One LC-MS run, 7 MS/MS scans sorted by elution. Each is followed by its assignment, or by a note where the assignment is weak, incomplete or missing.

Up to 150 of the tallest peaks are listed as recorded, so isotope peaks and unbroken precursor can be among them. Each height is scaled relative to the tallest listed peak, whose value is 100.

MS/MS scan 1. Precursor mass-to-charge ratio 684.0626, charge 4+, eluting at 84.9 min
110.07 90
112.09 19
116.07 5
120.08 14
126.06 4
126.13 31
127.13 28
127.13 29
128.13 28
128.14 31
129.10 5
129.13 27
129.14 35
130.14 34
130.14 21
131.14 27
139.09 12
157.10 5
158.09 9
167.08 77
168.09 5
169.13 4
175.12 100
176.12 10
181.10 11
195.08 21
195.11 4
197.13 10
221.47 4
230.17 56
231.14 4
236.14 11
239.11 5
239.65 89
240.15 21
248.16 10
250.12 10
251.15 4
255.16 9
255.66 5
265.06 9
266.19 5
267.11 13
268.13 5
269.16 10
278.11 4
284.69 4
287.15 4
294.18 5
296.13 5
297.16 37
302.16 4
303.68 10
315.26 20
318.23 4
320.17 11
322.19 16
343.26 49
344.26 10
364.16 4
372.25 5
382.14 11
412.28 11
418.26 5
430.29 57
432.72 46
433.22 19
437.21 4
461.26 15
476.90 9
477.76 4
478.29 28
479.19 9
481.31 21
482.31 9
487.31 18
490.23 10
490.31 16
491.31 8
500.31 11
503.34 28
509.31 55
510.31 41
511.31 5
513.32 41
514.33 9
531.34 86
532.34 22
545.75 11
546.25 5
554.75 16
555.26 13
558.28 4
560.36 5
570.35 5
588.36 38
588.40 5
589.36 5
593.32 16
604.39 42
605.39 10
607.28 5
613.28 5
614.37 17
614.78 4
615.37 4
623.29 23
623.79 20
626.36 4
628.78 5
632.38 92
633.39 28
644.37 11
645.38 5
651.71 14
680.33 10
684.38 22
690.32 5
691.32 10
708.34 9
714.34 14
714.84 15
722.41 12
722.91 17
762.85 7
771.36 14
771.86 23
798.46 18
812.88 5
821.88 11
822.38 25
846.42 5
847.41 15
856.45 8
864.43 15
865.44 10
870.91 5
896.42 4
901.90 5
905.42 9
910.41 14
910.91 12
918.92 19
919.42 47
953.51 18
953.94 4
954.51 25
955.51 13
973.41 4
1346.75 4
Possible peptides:
1. [TMT6plex]-LSTTPS[Phospho]PTNS[Phospho]LHEDGVDDFRR 90%
Theoretical neutral mass: 2732.2047 Da; Backbone bonds with an ion: 12 of 20; Residues whose order the peaks leave open: P5-L11, G15-V16, F19-R20
Marked peaks: 110.07 is imm H; 112.09 is imm R-NH3; 120.08 is imm F; 126.13 is reporter; 127.13 is reporter; 127.13 is reporter; 128.13 is reporter; 128.14 is reporter; 129.10 is internal-GV-CO; 129.13 is reporter; 129.14 is reporter; 130.14 is reporter; 130.14 is reporter; 131.14 is reporter; 157.10 is internal-GV; 158.09 is y1-NH3; 175.12 is y1; 176.12 is y1 iso1; 230.17 is intact tag; 231.14 is y3-NH3++; 239.11 is internal-HE-CO; 239.65 is y3++; 240.15 is y3++ iso1; 251.15 is internal-LH; 265.06 is internal-PS[Phospho]; 267.11 is internal-HE; 297.16 is y4++; 315.26 is a1; 343.26 is b1; 344.26 is b1 iso1; 382.14 is internal-HED; 412.28 is b2-H2O; 430.29 is b2; 432.72 is y7++; 433.22 is y7++ iso1; 461.26 is y3-NH3; 478.29 is y3; 490.23 is y8++; 503.34 is a3; 513.32 is b3-H2O; 514.33 is b3-H2O iso1; 531.34 is b3; 532.34 is b3 iso1; 545.75 is y9-H2O++; 546.25 is y9-H2O++ iso1; 554.75 is y9++; 555.26 is y9++ iso1; 593.32 is y4; 604.39 is a4; 605.39 is a4 iso1; 614.37 is b4-H2O; 615.37 is b4-H2O iso1; 623.29 is y10++; 623.79 is y10++ iso1; 632.38 is b4; 633.39 is b4 iso1; 691.32 is y5-NH3; 708.34 is y5; 714.34 is y12-H3PO4++; 714.84 is y12-H3PO4++ iso1; 771.36 is y13-H3PO4++; 771.86 is y13-H3PO4++ iso1; 798.46 is b6-H3PO4; 821.88 is y14-H3PO4++; 846.42 is y7-H2O; 847.41 is y7-NH3; 864.43 is y7; 865.44 is y7 iso1

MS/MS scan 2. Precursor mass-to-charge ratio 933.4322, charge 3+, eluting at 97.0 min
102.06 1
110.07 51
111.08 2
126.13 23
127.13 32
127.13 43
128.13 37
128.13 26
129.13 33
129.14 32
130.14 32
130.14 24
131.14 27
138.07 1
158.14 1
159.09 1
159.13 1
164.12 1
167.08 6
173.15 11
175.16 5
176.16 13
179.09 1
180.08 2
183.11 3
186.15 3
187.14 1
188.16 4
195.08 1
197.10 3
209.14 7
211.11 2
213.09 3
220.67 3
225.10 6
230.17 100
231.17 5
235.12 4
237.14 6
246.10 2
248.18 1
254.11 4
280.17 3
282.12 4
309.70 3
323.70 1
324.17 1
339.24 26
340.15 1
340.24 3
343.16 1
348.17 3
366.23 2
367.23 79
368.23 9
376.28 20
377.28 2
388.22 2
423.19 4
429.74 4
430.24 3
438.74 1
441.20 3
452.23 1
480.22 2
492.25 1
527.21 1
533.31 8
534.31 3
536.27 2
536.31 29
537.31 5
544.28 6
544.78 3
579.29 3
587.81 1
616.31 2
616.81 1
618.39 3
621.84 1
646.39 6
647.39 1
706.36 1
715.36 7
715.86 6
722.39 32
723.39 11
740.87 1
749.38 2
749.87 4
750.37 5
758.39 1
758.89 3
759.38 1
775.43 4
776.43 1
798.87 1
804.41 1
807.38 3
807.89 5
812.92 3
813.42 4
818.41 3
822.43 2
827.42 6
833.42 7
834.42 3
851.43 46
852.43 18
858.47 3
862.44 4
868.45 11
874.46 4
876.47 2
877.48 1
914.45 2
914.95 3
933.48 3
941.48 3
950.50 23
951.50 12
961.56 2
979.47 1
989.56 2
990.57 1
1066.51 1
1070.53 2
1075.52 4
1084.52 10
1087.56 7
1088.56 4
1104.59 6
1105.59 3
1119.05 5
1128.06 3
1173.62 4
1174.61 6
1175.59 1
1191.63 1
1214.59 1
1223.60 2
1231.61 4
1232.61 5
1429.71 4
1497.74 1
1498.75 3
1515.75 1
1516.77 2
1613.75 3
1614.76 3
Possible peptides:
1. [TMT6plex]-HPS[Phospho]IETLDS[Phospho]PTGSHVEWC[Carbamidomethyl]K[TMT6plex] 99%
Theoretical neutral mass: 2797.2589 Da; Backbone bonds with an ion: 8 of 18; Residues whose order the peaks leave open: P2-S9, P10-T11, G12-H14
Marked peaks: 102.06 is imm E; 110.07 is imm H; 111.08 is imm H iso1; 126.13 is reporter; 127.13 is reporter; 127.13 is reporter; 128.13 is reporter; 128.13 is reporter; 129.13 is reporter; 129.14 is reporter; 130.14 is reporter; 130.14 is reporter; 131.14 is reporter; 159.09 is imm W; 197.10 is internal-SH-CO; 209.14 is internal-HV-CO; 225.10 is internal-SH; 230.17 is intact tag; 231.17 is intact tag iso1; 237.14 is internal-HV; 282.12 is internal-GSH; 323.70 is b4-H3PO4++; 324.17 is internal-SHV; 339.24 is a1; 340.24 is a1 iso1; 343.16 is internal-PTGS; 367.23 is b1; 368.23 is b1 iso1; 376.28 is y1; 377.28 is y1 iso1; 388.22 is b5-H3PO4++; 438.74 is b6-H3PO4++; 480.22 is internal-PTGSH; 533.31 is b3-H3PO4; 534.31 is b3-H3PO4 iso1; 536.31 is y2; 537.31 is y2 iso1; 579.29 is y7-NH3++; 616.31 is y8++; 616.81 is y8++ iso1; 646.39 is b4-H3PO4; 647.39 is b4-H3PO4 iso1; 715.36 is y10++; 715.86 is y10++ iso1; 722.39 is y3; 723.39 is y3 iso1; 749.87 is y11-H3PO4++; 750.37 is y11-H3PO4++ iso1; 775.43 is b5-H3PO4; 776.43 is b5-H3PO4 iso1; 807.38 is b13-H3PO4++; 807.89 is b13-H3PO4++ iso1; 833.42 is y4-H2O; 834.42 is y4-H2O iso1; 851.43 is y4; 852.43 is y4 iso1; 876.47 is b6-H3PO4; 877.48 is b6-H3PO4 iso1; 914.45 is y14-H3PO4++; 914.95 is y14-H3PO4++ iso1; 950.50 is y5; 951.50 is y5 iso1; 989.56 is b7-H3PO4; 990.57 is b7-H3PO4 iso1; 1070.53 is y6-NH3; 1104.59 is b8-H3PO4; 1105.59 is b8-H3PO4 iso1; 1214.59 is y8-NH3; 1231.61 is y8; 1232.61 is y8 iso1; 1429.71 is y10; 1498.75 is y11-H3PO4; 1613.75 is b13-H3PO4; 1614.76 is b13-H3PO4 iso1

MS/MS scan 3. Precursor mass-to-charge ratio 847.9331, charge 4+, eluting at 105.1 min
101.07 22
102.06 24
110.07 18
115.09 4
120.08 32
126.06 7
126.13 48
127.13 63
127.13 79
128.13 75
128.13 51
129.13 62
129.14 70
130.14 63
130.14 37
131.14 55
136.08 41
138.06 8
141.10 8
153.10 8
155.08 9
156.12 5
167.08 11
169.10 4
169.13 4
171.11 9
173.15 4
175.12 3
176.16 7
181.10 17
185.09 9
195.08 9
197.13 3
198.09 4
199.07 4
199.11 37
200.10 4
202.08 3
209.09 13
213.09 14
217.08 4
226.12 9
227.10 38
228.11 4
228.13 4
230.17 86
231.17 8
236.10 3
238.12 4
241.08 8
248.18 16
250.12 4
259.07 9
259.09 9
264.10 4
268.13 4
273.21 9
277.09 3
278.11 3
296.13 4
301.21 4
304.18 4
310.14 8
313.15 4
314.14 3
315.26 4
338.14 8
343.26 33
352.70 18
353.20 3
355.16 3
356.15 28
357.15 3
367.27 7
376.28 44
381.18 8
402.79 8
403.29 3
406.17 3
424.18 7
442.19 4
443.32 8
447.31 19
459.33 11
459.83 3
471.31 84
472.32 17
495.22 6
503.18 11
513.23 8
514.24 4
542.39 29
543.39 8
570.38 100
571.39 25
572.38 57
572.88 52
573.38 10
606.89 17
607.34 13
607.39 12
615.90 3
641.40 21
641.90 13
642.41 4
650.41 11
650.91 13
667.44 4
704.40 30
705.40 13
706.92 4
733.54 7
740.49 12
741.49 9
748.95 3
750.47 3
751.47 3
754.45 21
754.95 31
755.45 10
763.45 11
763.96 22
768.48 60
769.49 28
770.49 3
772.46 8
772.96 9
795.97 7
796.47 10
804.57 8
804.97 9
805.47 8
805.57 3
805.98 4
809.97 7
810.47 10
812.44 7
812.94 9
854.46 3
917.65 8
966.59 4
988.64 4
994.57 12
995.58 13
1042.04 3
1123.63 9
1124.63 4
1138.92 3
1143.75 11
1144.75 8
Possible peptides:
1. [TMT6plex]-LQVPTPEEM[Oxidation]SNLT[Phospho]PESS[Phospho]PELAK[TMT6plex]K[TMT6plex] 75%
2. [TMT6plex]-LQVPTPEEM[Oxidation]S[Phospho]NLTPESS[Phospho]PELAK[TMT6plex]K[TMT6plex] 20%
The peaks do not settle the modification site.
Marked peaks, taking the likeliest candidate: 101.07 is imm Q; 102.06 is imm E; 126.13 is reporter; 127.13 is reporter; 127.13 is reporter; 128.13 is reporter; 128.13 is reporter; 129.13 is reporter; 129.14 is reporter; 130.14 is reporter; 130.14 is reporter; 131.14 is reporter; 230.17 is intact tag; 231.17 is intact tag iso1; 296.13 is internal-PES-H2O; 314.14 is internal-PES; 315.26 is a1; 338.14 is internal-PEE-H2O; 343.26 is b1; 356.15 is internal-PEE; 357.15 is internal-PEE iso1; 367.27 is y2++; 376.28 is y1; 402.79 is y3++; 403.29 is y3++ iso1; 443.32 is a2; 459.33 is y4++; 459.83 is y4++ iso1; 471.31 is b2; 472.32 is b2 iso1; 503.18 is internal-PEEM[Oxidation]; 542.39 is a3; 543.39 is a3 iso1; 570.38 is b3; 571.39 is b3 iso1; 572.38 is y6++; 572.88 is y6++ iso1; 573.38 is y6++ iso2; 606.89 is y7-H3PO4++; 607.39 is y7-H3PO4++ iso1; 650.41 is b4-NH3; 667.44 is b4; 733.54 is y2; 740.49 is a5; 741.49 is a5 iso1; 750.47 is b5-H2O; 751.47 is b5-H2O iso1; 763.45 is y10-H3PO4++; 768.48 is b5; 769.49 is b5 iso1; 770.49 is b5 iso2; 804.57 is y3; 805.57 is y3 iso1; 812.44 is y10++; 812.94 is y10++ iso1; 917.65 is y4; 966.59 is a7; 994.57 is b7; 995.58 is b7 iso1; 1123.63 is b8; 1124.63 is b8 iso1; 1143.75 is y6; 1144.75 is y6 iso1

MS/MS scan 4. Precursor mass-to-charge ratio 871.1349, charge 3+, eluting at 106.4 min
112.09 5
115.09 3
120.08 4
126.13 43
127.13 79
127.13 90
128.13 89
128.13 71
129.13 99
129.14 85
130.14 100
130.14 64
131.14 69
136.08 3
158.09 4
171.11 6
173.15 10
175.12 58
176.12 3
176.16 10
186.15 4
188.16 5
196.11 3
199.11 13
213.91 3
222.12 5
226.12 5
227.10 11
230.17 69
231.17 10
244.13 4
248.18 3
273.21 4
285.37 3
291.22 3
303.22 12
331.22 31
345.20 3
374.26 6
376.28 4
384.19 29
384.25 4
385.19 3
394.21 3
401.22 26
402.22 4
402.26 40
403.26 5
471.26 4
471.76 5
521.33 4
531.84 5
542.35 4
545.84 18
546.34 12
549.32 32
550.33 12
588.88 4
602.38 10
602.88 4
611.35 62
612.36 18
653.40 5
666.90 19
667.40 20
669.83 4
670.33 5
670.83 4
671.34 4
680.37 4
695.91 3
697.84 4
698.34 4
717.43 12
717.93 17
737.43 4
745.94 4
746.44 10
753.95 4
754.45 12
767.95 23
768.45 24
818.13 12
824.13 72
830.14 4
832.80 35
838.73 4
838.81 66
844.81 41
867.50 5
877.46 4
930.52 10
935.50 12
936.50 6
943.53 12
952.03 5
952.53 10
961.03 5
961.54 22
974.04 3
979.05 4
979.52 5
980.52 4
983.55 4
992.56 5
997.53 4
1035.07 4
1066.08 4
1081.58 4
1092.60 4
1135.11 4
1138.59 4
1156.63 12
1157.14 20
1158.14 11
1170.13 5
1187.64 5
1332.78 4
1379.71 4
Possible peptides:
1. [TMT6plex]-TAFPSK[TMT6plex]LETTPTTS[Phospho]PLPER 85%
2. [TMT6plex]-TAFPSK[TMT6plex]LETT[Phospho]PTTSPLPER 5%
The peaks do not settle the modification site.
Theoretical neutral mass: 2610.3712 Da; Backbone bonds with an ion: 11 of 18; Residues whose order the peaks leave open: P4-K6, P11-S14, P15-L16, P17-E18
Marked peaks, taking the likeliest candidate: 112.09 is imm R-NH3; 120.08 is imm F; 126.13 is reporter; 127.13 is reporter; 127.13 is reporter; 128.13 is reporter; 128.13 is reporter; 129.13 is reporter; 129.14 is reporter; 130.14 is reporter; 130.14 is reporter; 131.14 is reporter; 158.09 is y1-NH3; 175.12 is y1; 176.12 is y1 iso1; 230.17 is intact tag; 231.17 is intact tag iso1; 303.22 is a1; 331.22 is b1; 374.26 is a2; 384.19 is y3-NH3; 384.25 is b2-H2O; 385.19 is y3-NH3 iso1; 401.22 is y3; 402.22 is y3 iso1; 402.26 is b2; 403.26 is b2 iso1; 521.33 is a3; 542.35 is internal-PSK[TMT6plex]; 545.84 is b6++; 546.34 is b6++ iso1; 549.32 is b3; 550.33 is b3 iso1; 602.38 is b7++; 602.88 is b7++ iso1; 611.35 is y5; 612.36 is y5 iso1; 666.90 is b8++; 667.40 is b8++ iso1; 680.37 is y6-H3PO4; 717.43 is b9++; 717.93 is b9++ iso1; 767.95 is b10++; 768.45 is b10++ iso1; 952.03 is b14-H3PO4++; 952.53 is b14-H3PO4++ iso1; 979.52 is y9-H3PO4; 980.52 is y9-H3PO4 iso1; 1332.78 is b8

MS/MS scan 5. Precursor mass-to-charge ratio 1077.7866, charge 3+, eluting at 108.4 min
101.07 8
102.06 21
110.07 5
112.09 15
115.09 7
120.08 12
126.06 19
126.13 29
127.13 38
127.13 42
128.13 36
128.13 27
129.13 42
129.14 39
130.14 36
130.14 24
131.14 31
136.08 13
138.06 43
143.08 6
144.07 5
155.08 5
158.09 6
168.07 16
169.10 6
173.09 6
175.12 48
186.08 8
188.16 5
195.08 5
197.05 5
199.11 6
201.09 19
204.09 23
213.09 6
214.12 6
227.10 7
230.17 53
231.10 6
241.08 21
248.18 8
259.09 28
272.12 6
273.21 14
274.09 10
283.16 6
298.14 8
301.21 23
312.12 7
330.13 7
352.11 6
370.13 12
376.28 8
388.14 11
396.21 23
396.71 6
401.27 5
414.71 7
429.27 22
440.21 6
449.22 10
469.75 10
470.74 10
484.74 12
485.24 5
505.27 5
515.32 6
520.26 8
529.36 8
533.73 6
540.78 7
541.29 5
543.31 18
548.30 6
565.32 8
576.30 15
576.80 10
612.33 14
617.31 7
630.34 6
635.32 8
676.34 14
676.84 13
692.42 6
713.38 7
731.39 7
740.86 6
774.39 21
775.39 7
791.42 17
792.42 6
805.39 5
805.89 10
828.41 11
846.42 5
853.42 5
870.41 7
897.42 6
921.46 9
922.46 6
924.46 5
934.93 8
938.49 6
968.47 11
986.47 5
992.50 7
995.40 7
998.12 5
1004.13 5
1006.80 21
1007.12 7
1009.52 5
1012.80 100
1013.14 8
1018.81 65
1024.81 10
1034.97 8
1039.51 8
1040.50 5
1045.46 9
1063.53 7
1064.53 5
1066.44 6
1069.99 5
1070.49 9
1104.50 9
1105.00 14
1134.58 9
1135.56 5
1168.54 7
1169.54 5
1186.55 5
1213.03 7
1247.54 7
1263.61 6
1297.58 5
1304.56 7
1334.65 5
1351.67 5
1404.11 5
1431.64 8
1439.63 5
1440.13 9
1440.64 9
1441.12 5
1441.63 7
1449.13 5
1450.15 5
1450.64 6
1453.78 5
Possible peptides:
1. [TMT6plex]-AQNST[Phospho]DS[Phospho]AAEEEEEAEAAAFPEAYRR 85%
2. [TMT6plex]-AQNS[Phospho]TDS[Phospho]AAEEEEEAEAAAFPEAYRR 10%
The peaks do not settle the modification site.
Theoretical neutral mass: 3230.3281 Da; Backbone bonds with an ion: 15 of 25; Residues whose order the peaks leave open: T5-S7, A8-E12, A15-E16, P21-E22, A23-R25
Marked peaks, taking the likeliest candidate: 101.07 is imm Q; 102.06 is imm E; 112.09 is imm R-NH3; 120.08 is imm F; 126.13 is reporter; 127.13 is reporter; 127.13 is reporter; 128.13 is reporter; 128.13 is reporter; 129.13 is reporter; 129.14 is reporter; 130.14 is reporter; 130.14 is reporter; 131.14 is reporter; 136.08 is imm Y; 158.09 is y1-NH3; 175.12 is y1; 214.12 is internal-AAA; 230.17 is intact tag; 272.12 is internal-AAE; 273.21 is a1; 283.16 is y4++; 298.14 is internal-PEA; 301.21 is b1; 312.12 is internal-AEE-H2O; 330.13 is internal-AEE; 370.13 is internal-EEE-H2O; 388.14 is internal-EEE; 396.21 is y6++; 396.71 is y6++ iso1; 401.27 is a2; 429.27 is b2; 469.75 is y7++; 505.27 is y8++; 515.32 is a3; 520.26 is internal-EAYR; 540.78 is y9++; 541.29 is y9++ iso1; 543.31 is b3; 548.30 is y4-NH3; 565.32 is y4; 576.30 is y10++; 576.80 is y10++ iso1; 612.33 is b4-H2O; 617.31 is internal-PEAYR; 630.34 is b4; 676.34 is y12++; 676.84 is y12++ iso1; 713.38 is b5-H3PO4; 740.86 is y13++; 774.39 is y6-NH3; 775.39 is y6-NH3 iso1; 791.42 is y6; 792.42 is y6 iso1; 805.39 is y14++; 805.89 is y14++ iso1; 828.41 is b6-H3PO4; 921.46 is y7-NH3; 922.46 is y7-NH3 iso1; 938.49 is y7; 992.50 is y8-NH3; 995.40 is b7-H3PO4; 1009.52 is y8; 1063.53 is y9-NH3; 1064.53 is y9-NH3 iso1; 1066.44 is b8-H3PO4; 1069.99 is y19++; 1070.49 is y19++ iso1; 1104.50 is y20-H3PO4++; 1105.00 is y20-H3PO4++ iso1; 1134.58 is y10-NH3; 1263.61 is y11-NH3; 1334.65 is y12-NH3; 1351.67 is y12

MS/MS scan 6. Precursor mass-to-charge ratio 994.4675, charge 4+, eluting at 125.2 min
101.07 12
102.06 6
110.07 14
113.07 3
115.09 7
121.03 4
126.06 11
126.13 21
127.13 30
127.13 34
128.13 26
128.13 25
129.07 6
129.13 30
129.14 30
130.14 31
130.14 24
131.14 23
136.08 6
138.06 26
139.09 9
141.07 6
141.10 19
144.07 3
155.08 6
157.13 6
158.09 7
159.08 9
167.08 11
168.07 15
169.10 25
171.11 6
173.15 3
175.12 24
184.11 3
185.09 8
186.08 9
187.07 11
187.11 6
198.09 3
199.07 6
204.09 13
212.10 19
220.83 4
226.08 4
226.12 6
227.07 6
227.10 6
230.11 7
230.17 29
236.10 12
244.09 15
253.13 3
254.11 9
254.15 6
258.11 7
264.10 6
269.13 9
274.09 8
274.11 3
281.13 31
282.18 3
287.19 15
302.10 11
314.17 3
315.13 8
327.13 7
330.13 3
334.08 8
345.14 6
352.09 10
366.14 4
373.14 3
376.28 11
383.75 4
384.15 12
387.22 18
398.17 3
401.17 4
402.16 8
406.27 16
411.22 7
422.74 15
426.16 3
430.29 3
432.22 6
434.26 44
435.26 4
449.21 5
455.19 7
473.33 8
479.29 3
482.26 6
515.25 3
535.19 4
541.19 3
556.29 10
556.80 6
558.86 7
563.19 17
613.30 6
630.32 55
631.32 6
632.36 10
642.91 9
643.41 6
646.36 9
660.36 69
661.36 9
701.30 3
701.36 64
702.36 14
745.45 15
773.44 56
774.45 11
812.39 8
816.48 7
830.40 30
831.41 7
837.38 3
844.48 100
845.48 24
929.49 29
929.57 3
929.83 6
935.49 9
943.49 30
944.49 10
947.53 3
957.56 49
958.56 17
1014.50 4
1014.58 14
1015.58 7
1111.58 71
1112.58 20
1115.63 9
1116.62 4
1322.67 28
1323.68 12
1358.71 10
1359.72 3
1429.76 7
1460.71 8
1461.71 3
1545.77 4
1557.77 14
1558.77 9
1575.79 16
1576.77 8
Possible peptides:
1. [TMT6plex]-GFPELALGTQDAGSEGAADDVAPSS[Phospho]PNPALEAPTQER 60%
2. [TMT6plex]-GFPELALGTQDAGSEGAADDVAPS[Phospho]SPNPALEAPTQER 20%
3. [TMT6plex]-GFPELALGTQDAGS[Phospho]EGAADDVAPSSPNPALEAPTQER 15%
The peaks do not settle the modification site.
Marked peaks, taking the likeliest candidate: 101.07 is imm Q; 102.06 is imm E; 126.13 is reporter; 127.13 is reporter; 127.13 is reporter; 128.13 is reporter; 128.13 is reporter; 129.07 is internal-AG; 129.13 is reporter; 129.14 is reporter; 130.14 is reporter; 130.14 is reporter; 131.14 is reporter; 141.07 is internal-GT-H2O; 141.10 is internal-AP-CO; 158.09 is y1-NH3; 159.08 is internal-GT; 167.08 is internal-PS-H2O; 169.10 is internal-AP; 171.11 is internal-LG; 175.12 is y1; 184.11 is internal-PN-CO; 185.09 is internal-PS; 187.07 is internal-DA; 212.10 is internal-PN; 227.10 is internal-PE; 230.11 is internal-TQ; 230.17 is intact tag; 244.09 is internal-QD; 258.11 is internal-QE; 274.11 is internal-GSE; 282.18 is internal-PAL; 287.19 is b1; 302.10 is internal-ADD; 314.17 is internal-ELA; 315.13 is internal-QDA; 327.13 is internal-TQD-H2O; 330.13 is internal-DDV; 334.08 is internal-PSS[Phospho]-H2O; 345.14 is internal-TQD; 352.09 is internal-PSS[Phospho]; 373.14 is internal-AADD; 401.17 is internal-ADDV; 402.16 is internal-GTQD; 406.27 is a2; 411.22 is internal-PELA; 432.22 is y3; 434.26 is b2; 435.26 is b2 iso1; 482.26 is internal-PALEA; 556.29 is y10++; 556.80 is y10++ iso1; 563.19 is internal-PSS[Phospho]PN; 613.30 is y5-NH3; 630.32 is y5; 631.32 is y5 iso1; 632.36 is a4; 660.36 is b4; 661.36 is b4 iso1; 701.36 is y6; 702.36 is y6 iso1; 745.45 is a5; 773.44 is b5; 774.45 is b5 iso1; 812.39 is y7-H2O; 816.48 is a6; 830.40 is y7; 831.41 is y7 iso1; 837.38 is y15++; 844.48 is b6; 845.48 is b6 iso1; 929.57 is a7; 943.49 is y8; 944.49 is y8 iso1; 957.56 is b7; 958.56 is b7 iso1; 1014.58 is b8; 1015.58 is b8 iso1; 1111.58 is y10; 1112.58 is y10 iso1; 1115.63 is b9; 1322.67 is y12; 1323.68 is y12 iso1; 1358.71 is b11; 1359.72 is b11 iso1; 1429.76 is b12; 1575.79 is y15-H3PO4

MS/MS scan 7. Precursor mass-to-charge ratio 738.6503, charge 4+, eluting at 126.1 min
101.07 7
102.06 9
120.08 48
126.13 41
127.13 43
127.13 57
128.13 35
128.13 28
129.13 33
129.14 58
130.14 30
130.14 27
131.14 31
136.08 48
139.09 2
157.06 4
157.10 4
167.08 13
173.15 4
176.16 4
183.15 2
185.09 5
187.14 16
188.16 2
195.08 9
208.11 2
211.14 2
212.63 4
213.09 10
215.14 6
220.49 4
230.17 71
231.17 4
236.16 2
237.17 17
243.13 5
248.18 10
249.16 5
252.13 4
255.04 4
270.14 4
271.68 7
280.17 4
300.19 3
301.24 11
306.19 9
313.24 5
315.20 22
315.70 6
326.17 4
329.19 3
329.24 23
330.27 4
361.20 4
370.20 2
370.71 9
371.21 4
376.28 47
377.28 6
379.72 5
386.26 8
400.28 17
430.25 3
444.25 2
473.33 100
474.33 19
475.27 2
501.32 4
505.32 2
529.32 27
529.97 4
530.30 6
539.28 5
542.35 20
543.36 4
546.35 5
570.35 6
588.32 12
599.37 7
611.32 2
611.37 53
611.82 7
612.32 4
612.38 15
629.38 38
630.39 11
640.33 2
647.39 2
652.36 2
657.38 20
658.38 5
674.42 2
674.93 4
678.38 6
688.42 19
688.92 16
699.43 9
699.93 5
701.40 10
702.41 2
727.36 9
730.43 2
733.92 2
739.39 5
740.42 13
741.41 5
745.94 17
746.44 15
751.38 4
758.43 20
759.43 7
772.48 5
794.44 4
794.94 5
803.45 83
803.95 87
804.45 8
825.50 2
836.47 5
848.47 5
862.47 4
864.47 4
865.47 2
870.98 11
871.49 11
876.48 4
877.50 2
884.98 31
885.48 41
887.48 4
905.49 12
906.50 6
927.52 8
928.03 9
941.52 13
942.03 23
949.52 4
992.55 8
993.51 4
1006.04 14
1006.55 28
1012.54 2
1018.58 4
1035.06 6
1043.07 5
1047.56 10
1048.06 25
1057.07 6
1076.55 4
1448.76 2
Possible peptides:
1. [TMT6plex]-VAEQTFIK[TMT6plex]DDYLETLSS[Phospho]PK[TMT6plex] 99%
Theoretical neutral mass: 2950.5549 Da; Backbone bonds with an ion: 17 of 18; Residues whose order the peaks leave open: T14-L15
Marked peaks: 101.07 is imm Q; 102.06 is imm E; 120.08 is imm F; 126.13 is reporter; 127.13 is reporter; 127.13 is reporter; 128.13 is reporter; 128.13 is reporter; 129.13 is reporter; 129.14 is reporter; 130.14 is reporter; 130.14 is reporter; 131.14 is reporter; 136.08 is imm Y; 187.14 is internal-TL-CO; 215.14 is internal-TL; 230.17 is intact tag; 231.17 is intact tag iso1; 237.17 is y2++; 243.13 is internal-LE; 255.04 is internal-SS[Phospho]; 271.68 is y3-H3PO4++; 301.24 is a1; 315.20 is y4-H3PO4++; 315.70 is y4-H3PO4++ iso1; 329.24 is b1; 376.28 is y1; 377.28 is y1 iso1; 400.28 is b2; 473.33 is y2; 474.33 is y2 iso1; 501.32 is a3; 529.32 is b3; 542.35 is y3-H3PO4; 543.36 is y3-H3PO4 iso1; 588.32 is internal-K[TMT6plex]DD; 629.38 is y4-H3PO4; 630.39 is y4-H3PO4 iso1; 640.33 is y3; 657.38 is b4; 658.38 is b4 iso1; 688.42 is b8++; 688.92 is b8++ iso1; 701.40 is internal-IK[TMT6plex]DD; 702.41 is internal-IK[TMT6plex]DD iso1; 727.36 is y4; 730.43 is a5; 740.42 is b5-H2O; 741.41 is b5-H2O iso1; 745.94 is b9++; 746.44 is b9++ iso1; 751.38 is internal-K[TMT6plex]DDY; 758.43 is b5; 759.43 is b5 iso1; 794.44 is b10-H2O++; 794.94 is b10-NH3++; 803.45 is b10++; 803.95 is b10++ iso1; 804.45 is b10++ iso2; 876.48 is b11-NH3++; 877.50 is a6; 884.98 is b11++; 885.48 is b11++ iso1; 887.48 is b6-H2O; 905.49 is b6; 906.50 is b6 iso1; 941.52 is b12++; 942.03 is b12++ iso1; 1006.04 is b13++; 1006.55 is b13++ iso1; 1018.58 is b7; 1047.56 is b14-H2O++; 1048.06 is b14-NH3++

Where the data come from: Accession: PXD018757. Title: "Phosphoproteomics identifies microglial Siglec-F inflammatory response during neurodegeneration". Organism: Mus musculus. The sample: method: TMT labelled, phosphopeptide enrichment, LC-MS/MS. Protease for the digest: trypsin. Fragmentation technique: HCD.